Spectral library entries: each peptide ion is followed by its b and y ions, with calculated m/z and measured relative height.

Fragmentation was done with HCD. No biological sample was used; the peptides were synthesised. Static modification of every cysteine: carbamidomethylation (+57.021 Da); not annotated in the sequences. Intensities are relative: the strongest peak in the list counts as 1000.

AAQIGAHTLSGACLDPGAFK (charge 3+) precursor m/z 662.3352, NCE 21
143.081: 230 (b2) | 147.113: 80 (y1) | 271.140: 690 (b3) | 294.181: 160 (y2) | 374.205: 50 (y7++) | 375.698: 50 (b8++) | 384.224: 280 (b4) | 422.240: 30 (y4) |
432.240: 100 (b9++) | 441.246: 50 (b5) | 454.221: 500 (y8++) | 475.756: 130 (b10++) | 489.739: 110 (y9++) | 504.267: 220 (b11++) | 518.250: 130 (y10++) | 519.293: 1000 (y5) |
539.786: 480 (b12++) | 561.766: 250 (y11++) | 619.801: 310 (b13++) | 634.320: 760 (y6) | 649.342: 40 (b7) | 676.343: 120 (b14++) | 733.856: 230 (b15++) | 737.361: 90 (y14++) |
747.404: 770 (y7) | 750.389: 100 (b8) | 772.880: 110 (y15++) | 801.391: 1000 (y16++) | 846.412: 70 (b18++) | 857.933: 1000 (y17++) | 863.473: 240 (b9) | 907.434: 680 (y8) |
921.962: 340 (y18++) | 950.505: 190 (b10) | 978.471: 90 (y9) | 1007.527: 130 (b11) | 1035.493: 120 (y10) | 1078.564: 310 (b12) | 1122.525: 230 (y11) | 1238.595: 50 (b13)

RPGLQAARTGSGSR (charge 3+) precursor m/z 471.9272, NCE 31
175.119: 120 (y1) | 254.161: 20 (b2) | 276.666: 40 (b5++) | 282.640: 20 (y6++) | 311.183: 20 (b3) | 312.185: 50 (b6++) | 319.172: 30 (y3) | 347.703: 10 (b7++) |
396.210: 10 (y8++) | 406.204: 40 (y4) | 424.267: 50 (b4) | 425.754: 110 (b8++) | 431.728: 10 (y9++) | 463.226: 140 (y5) | 476.278: 20 (b9++) | 495.757: 30 (y10++) |
548.305: 40 (b11++) | 552.325: 80 (b5) | 564.274: 230 (y6) | 576.815: 90 (b12++) | 580.810: 90 (y12++) | 620.331: 230 (b13++) | 623.362: 40 (b6) | 629.337: 1000 (y13++) |
694.399: 40 (b7)

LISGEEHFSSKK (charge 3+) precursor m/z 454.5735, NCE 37
147.113: 1000 (y1) | 227.175: 370 (b2) | 275.208: 210 (y2) | 362.240: 210 (y3) | 367.203: 250 (y6++) | 431.725: 80 (y7++) | 449.272: 590 (y4) | 496.246: 50 (y8++) |
524.757: 330 (y9++) | 568.273: 760 (y10++) | 596.340: 720 (y5) | 624.815: 70 (y11++) | 733.399: 480 (y6) | 862.442: 240 (y7) | 991.484: 70 (y8) | 1048.506: 150 (y9) |
1135.538: 140 (y10)

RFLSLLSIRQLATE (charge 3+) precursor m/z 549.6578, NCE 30
148.060: 540 (y1) | 249.108: 400 (y2) | 320.145: 20 (y3) | 504.293: 70 (b4) | 543.843: 120 (b9++) | 607.872: 230 (b10++) | 617.377: 270 (b5) | 664.414: 430 (b11++) |
699.933: 1000 (b12++) | 717.389: 40 (y6) | 730.461: 30 (b6) | 750.456: 360 (b13++) | 917.505: 110 (y8)

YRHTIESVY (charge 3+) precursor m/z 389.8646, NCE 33
182.081: 1000 (y1) | 229.119: 60 (b3++) | 279.643: 290 (b4++) | 281.150: 10 (y2) | 320.172: 140 (b2) | 336.185: 100 (b5++) | 400.706: 230 (b6++) | 444.222: 140 (b7++) |
457.231: 230 (b3) | 558.278: 450 (b4) | 671.362: 170 (b5) | 800.405: 220 (b6) | 887.437: 140 (b7)

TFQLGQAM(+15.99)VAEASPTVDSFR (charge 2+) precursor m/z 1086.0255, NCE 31
175.119: 210 (y1) | 249.123: 170 (b2) | 377.182: 420 (b3) | 409.219: 550 (y3) | 490.266: 70 (b4) | 524.246: 180 (y4) | 746.383: 130 (b7) | 821.415: 660 (y7) |
893.419: 60 (b8) | 908.447: 570 (y8) | 979.484: 630 (y9) | 1108.527: 460 (y10) | 1179.564: 1000 (y11) | 1263.604: 50 (b12) | 1278.632: 420 (y12) | 1425.668: 230 (y13) |
1496.705: 220 (y14)

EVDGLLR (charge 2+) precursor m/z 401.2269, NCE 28
175.119: 180 (y1) | 229.118: 40 (b2) | 287.171: 30 (y5++) | 288.203: 450 (y2) | 401.287: 170 (y3) | 458.309: 530 (y4) | 573.336: 1000 (y5) | 672.404: 30 (y6)